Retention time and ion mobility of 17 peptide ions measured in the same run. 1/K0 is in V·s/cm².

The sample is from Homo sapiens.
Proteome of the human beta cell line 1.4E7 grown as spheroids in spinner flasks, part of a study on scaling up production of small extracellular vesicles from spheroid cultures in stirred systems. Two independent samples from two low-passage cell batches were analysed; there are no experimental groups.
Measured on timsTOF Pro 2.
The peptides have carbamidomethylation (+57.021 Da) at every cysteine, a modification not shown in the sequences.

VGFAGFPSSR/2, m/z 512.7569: 24.2 min, 1/K0 0.835
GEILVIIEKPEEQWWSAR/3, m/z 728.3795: 37.6 min, 1/K0 0.973
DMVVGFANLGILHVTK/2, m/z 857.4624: 39.0 min, 1/K0 1.146
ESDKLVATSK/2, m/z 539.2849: 6.1 min, 1/K0 0.854
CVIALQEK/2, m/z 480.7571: 16.5 min, 1/K0 0.806
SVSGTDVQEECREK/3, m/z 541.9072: 6.8 min, 1/K0 0.775
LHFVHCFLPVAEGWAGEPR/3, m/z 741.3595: 33.3 min, 1/K0 1.008
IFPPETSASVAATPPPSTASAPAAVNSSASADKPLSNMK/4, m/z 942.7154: 27.4 min, 1/K0 1.209
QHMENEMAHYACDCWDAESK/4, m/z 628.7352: 21.4 min, 1/K0 0.836
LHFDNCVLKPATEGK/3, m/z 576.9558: 18.1 min, 1/K0 0.878
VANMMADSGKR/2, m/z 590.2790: 7.4 min, 1/K0 0.919
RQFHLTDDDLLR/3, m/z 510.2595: 22.0 min, 1/K0 0.791
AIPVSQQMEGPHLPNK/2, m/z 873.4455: 19.1 min, 1/K0 1.129
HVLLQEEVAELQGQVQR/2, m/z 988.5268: 31.9 min, 1/K0 1.174
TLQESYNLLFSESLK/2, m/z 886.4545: 37.5 min, 1/K0 1.125
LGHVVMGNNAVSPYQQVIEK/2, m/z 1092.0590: 24.4 min, 1/K0 1.233
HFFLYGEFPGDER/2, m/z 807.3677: 32.4 min, 1/K0 1.066